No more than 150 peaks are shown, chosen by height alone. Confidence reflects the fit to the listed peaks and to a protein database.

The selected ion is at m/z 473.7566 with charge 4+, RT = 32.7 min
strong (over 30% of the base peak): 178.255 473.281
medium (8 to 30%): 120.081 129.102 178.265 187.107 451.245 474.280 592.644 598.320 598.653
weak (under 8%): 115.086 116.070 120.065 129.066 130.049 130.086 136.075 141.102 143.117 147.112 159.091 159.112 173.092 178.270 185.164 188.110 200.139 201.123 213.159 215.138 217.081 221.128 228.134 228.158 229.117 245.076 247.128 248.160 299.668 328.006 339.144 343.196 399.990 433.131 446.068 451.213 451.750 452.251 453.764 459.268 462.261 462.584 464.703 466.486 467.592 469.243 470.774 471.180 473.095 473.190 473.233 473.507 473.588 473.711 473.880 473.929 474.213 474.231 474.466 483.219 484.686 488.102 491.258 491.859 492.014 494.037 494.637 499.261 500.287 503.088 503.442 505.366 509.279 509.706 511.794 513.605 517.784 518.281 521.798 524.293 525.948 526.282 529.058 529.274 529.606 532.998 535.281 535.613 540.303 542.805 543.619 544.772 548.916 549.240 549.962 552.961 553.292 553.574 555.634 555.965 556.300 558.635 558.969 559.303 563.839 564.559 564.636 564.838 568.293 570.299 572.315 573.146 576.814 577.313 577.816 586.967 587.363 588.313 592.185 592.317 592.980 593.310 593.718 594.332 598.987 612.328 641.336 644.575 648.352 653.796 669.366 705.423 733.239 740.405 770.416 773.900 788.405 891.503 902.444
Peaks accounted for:
* 120.07 = y1
* 248.16 = y2
* 705.42 = y6
* 891.50 = y7
* 576.81 = y9²⁺
* 612.33 = y10²⁺
* 555.63 = y14³⁺
* 228.13 = b2
* 299.67 = b5²⁺
* 669.37 = b6
* 740.41 = b7
* 116.07 = y2-NH3²⁺
* 568.29 = y9-NH3²⁺
* 200.14 = a2
* 120.08 = imm. F
* 159.09 = imm. W
* 555.97 = y14³⁺ 13C
* 556.30 = y14³⁺ 13C2
* 577.31 = y9²⁺ 13C
* 577.82 = y9²⁺ 13C2
Call: VQRVDAAFNWSKNKKT
Confidence: fairly high, 90%
Modified residues: none
Molecular formula: C84H134N26O24
Cleavages seen: 8 of 15
From protein: 72 kDa type IV collagenase (MMP2, P08253)
Protein positions: 565-580
Neutral mass: 1890.997 Da

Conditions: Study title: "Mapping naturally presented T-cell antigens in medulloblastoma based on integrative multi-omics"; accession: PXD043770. Source organism: Homo sapiens. Conditions of this sample: material: brain tumor tissue; clinical group: medulloblastoma; extract: HLA class II immunoprecipitation (Tü39 and L243). The peptides went into the measurement without being digested by a protease. MS instrument: Orbitrap Fusion Lumos | fragmentation: HCD.